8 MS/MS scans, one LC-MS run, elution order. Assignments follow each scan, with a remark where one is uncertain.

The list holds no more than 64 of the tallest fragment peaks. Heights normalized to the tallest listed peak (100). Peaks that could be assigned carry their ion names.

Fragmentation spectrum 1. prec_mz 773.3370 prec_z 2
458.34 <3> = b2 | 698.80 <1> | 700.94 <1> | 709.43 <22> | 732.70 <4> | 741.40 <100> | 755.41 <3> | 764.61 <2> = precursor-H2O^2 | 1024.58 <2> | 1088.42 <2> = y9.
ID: [TMT6plex]-IDM[Oxidation]SSNNGC[Carbamidomethyl]M[Oxidation]R (0.60)

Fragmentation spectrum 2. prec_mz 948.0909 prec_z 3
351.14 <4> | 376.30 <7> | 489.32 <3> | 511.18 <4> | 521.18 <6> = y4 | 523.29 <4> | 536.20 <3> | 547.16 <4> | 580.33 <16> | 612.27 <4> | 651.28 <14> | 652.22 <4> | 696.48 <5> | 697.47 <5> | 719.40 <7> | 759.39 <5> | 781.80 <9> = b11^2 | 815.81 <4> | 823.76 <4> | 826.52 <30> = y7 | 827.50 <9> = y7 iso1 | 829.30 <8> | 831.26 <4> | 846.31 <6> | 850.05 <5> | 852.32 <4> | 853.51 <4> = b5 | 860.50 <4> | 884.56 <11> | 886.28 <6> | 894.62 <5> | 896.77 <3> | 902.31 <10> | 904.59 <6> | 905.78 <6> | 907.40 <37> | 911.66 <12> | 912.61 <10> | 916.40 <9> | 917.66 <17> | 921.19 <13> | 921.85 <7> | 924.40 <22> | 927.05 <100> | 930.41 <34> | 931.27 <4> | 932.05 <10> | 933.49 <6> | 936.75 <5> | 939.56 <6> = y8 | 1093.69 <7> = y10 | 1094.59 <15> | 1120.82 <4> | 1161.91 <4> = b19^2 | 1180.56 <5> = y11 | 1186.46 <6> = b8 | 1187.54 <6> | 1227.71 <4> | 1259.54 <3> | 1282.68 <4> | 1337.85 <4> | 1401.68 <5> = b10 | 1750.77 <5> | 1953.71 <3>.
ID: [TMT6plex]-QGQM[Oxidation]YM[Oxidation]ADSQC[Carbamidomethyl]TSPGIPAHMQSR (0.90)
Explained intensity: 15%
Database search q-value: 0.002
Protein: Uveal autoantigen with coiled-coil domains and ankyrin repeats (UACA, Q9BZF9)
Species: Homo sapiens

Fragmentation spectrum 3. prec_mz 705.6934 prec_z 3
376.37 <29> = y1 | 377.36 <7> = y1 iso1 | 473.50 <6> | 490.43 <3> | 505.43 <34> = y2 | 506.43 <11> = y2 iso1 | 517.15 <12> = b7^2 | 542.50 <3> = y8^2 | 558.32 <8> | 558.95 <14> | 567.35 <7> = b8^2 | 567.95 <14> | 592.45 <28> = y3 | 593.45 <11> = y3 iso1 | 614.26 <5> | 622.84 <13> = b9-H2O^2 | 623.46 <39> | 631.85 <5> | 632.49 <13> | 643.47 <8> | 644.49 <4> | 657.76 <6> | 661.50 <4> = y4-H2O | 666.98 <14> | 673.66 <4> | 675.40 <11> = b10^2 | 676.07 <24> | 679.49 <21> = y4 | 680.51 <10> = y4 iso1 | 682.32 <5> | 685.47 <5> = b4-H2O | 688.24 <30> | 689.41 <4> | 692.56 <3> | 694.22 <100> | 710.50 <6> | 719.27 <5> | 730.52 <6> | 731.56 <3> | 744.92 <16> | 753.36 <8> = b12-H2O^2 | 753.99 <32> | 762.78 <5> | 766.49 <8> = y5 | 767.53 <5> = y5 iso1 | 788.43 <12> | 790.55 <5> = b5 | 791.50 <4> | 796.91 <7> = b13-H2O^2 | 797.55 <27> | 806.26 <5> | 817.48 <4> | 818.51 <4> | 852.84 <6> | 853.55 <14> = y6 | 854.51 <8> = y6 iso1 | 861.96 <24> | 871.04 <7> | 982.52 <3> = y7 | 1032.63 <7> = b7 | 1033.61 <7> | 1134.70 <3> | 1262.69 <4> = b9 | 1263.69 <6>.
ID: [TMT6plex]-LC[Carbamidomethyl]SLSNQTESSSSEK[TMT6plex] (0.99)
Explained intensity: 36%
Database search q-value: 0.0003
Protein: Probable E3 ubiquitin-protein ligase HECTD4 (HECTD4, Q9Y4D8)
Species: Homo sapiens

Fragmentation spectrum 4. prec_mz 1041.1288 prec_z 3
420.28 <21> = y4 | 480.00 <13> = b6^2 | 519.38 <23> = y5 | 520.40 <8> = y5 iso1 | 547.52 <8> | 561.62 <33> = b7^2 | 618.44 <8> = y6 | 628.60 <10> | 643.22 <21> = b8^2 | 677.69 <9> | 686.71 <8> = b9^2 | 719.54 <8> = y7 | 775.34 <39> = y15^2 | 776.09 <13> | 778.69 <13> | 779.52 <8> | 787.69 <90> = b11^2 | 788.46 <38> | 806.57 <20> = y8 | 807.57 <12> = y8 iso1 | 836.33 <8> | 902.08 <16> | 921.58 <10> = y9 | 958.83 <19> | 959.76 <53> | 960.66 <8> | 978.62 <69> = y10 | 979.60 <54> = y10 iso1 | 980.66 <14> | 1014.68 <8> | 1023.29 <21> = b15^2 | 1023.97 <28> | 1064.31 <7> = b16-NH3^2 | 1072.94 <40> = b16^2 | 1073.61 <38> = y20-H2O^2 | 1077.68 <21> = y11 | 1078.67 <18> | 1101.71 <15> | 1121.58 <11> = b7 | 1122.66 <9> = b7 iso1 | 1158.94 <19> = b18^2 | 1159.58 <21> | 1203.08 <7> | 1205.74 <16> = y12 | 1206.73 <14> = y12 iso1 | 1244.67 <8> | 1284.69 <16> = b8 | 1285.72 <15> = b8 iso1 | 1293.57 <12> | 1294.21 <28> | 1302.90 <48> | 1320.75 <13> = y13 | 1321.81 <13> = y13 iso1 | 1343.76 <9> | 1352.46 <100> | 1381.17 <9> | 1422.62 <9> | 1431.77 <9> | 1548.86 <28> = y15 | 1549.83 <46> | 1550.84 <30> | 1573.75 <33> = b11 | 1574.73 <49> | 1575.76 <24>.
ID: [TMT6plex]-C[Carbamidomethyl]THSENYYSSDPMDQVGDSTVVGTSR (0.99)
Explained intensity: 52%
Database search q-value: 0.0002
Protein: Ribonuclease 3 (DROSHA, Q9NRR4)
Species: Homo sapiens

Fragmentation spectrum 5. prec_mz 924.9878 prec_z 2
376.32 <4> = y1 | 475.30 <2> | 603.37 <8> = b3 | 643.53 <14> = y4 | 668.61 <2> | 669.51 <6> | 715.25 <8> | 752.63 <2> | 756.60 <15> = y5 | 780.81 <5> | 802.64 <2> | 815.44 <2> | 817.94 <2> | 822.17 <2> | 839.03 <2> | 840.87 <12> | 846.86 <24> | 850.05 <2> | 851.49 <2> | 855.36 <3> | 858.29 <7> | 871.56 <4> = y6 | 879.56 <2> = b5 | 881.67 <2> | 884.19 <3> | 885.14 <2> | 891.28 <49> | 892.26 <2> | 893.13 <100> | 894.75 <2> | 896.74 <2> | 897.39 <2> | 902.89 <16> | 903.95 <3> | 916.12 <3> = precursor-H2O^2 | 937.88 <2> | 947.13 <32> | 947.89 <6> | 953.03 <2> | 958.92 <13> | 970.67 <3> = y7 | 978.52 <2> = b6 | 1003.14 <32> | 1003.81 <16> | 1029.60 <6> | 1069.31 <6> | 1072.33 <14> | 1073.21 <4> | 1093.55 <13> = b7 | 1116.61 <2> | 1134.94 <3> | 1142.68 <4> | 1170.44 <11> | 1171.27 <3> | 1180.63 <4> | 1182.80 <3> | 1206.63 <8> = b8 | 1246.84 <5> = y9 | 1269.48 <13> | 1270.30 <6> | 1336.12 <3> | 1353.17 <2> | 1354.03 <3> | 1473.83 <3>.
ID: [TMT6plex]-EEDM[Oxidation]EVDIPAVK[TMT6plex] (0.90)
Explained intensity: 15%
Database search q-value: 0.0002
Protein: DNA-directed RNA polymerase III subunit RPC4 (POLR3D, P05423)
Species: Homo sapiens

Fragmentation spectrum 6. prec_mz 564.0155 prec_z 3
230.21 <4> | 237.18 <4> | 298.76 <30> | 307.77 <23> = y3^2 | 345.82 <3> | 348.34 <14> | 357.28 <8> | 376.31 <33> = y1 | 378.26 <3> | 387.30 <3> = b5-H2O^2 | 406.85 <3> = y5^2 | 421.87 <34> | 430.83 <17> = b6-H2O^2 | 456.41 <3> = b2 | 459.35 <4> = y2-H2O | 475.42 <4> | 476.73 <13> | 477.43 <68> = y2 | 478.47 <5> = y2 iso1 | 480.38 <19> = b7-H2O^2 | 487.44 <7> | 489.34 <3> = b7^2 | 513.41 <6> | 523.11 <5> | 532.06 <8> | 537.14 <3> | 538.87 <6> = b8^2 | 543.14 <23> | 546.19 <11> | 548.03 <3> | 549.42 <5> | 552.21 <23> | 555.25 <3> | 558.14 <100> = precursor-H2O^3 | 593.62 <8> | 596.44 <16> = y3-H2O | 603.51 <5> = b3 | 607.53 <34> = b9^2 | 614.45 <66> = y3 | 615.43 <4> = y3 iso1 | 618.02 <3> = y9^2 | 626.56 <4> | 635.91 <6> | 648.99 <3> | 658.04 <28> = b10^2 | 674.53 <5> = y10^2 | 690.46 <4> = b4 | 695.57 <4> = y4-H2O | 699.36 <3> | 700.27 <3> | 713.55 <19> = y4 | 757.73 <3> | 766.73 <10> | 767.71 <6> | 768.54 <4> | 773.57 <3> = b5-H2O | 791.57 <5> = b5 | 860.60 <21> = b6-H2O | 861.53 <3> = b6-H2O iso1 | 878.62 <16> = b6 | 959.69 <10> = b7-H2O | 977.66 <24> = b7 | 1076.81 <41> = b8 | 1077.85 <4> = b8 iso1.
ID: [TMT6plex]-LLFSTSVVHTK[TMT6plex] (0.99)
Explained intensity: 70%
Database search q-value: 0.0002
Protein: E3 ubiquitin-protein ligase RNF10 (RNF10, Q8N5U6)
Species: Homo sapiens

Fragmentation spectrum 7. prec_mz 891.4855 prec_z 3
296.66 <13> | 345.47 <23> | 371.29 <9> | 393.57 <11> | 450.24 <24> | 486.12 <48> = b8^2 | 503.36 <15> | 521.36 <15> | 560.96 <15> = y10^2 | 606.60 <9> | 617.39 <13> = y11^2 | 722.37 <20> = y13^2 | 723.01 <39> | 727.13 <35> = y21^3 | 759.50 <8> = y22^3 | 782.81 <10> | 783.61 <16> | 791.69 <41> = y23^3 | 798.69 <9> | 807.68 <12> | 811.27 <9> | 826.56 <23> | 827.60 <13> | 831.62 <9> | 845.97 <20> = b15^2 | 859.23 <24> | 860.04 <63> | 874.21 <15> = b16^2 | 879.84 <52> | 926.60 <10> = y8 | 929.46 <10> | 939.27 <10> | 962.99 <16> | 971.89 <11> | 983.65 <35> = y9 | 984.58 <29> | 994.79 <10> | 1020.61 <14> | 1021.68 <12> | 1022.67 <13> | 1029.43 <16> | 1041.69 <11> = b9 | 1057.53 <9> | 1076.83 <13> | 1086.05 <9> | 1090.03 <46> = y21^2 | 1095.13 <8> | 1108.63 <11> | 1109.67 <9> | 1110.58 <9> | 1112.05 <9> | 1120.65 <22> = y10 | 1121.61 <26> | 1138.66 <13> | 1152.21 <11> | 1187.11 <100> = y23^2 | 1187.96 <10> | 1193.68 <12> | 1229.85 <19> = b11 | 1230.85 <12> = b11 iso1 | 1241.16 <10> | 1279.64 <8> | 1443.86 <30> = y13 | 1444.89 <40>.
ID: [TMT6plex]-APPPPPLAASTPLLHGEFGSYPAR (0.90)
Explained intensity: 40%
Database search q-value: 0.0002
Protein: Sphingosine kinase 2 (SPHK2, Q9NRA0)
Species: Homo sapiens

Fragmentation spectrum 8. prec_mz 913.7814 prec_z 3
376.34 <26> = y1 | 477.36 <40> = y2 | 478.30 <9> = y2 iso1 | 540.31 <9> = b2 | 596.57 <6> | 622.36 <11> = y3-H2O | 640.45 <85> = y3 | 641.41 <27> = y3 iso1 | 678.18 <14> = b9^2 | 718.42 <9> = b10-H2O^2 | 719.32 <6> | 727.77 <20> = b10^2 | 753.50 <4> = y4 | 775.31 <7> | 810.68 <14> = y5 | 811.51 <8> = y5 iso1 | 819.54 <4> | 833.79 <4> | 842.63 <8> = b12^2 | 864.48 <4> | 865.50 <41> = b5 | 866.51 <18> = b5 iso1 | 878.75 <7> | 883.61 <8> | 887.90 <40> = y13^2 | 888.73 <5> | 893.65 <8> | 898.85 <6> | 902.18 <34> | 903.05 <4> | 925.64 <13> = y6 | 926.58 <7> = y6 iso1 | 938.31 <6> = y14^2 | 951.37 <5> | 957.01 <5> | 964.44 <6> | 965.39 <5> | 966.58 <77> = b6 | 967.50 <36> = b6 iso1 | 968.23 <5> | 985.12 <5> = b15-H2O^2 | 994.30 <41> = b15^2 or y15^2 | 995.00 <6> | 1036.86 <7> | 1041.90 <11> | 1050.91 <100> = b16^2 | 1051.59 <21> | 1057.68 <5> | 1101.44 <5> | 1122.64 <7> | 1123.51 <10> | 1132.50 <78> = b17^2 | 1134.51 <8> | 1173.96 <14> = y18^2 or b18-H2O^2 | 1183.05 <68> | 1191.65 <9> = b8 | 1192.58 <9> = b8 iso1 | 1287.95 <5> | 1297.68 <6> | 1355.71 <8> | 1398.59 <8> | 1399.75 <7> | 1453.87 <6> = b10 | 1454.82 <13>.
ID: [TMT6plex]-YM[Oxidation]PDLTPQYVDDMDGLYTK[TMT6plex] (0.99)
Explained intensity: 71%
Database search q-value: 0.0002
Protein: Polynucleotide 5'-hydroxyl-kinase NOL9 (NOL9, Q5SY16)
Species: Homo sapiens

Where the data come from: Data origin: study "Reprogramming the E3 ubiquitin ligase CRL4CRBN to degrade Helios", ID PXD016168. The origin of the sample is Homo sapiens. Sample details: run type: fraction series; strain: Jurkat; material: cells; health: T-cell acute lymphoblastic leukemia cell line; time: 4 hours; tmt channels: vehicle (DMSO) x3, ALV1 1 µM, ALV2 1 µM; fraction: 18. Cleavage enzyme: trypsin. Fragmentation: CID; instrument: Orbitrap Fusion Lumos. Fragment m/z values are accurate only to about 0.5.